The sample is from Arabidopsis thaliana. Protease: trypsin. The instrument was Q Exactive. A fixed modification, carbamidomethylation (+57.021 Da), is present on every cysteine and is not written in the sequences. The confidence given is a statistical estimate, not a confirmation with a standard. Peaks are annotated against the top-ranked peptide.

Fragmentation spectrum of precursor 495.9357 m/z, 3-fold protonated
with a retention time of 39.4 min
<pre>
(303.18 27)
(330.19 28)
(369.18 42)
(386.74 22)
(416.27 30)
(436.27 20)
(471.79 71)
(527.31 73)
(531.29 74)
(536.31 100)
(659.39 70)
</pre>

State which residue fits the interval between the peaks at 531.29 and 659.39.
Subtraction gives 128.10, which matches the residue mass of lysine (K) (128.09).

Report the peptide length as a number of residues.
14 residues long.

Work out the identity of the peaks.
303.18 y3
416.27 y4
531.29 y5
659.39 y6
330.19 y6++
386.74 y7++
436.27 y8++
471.79 y9++
536.31 y10++
527.31 y10-H2O++

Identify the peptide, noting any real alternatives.
EGDIEAVLKDIAGR, very strong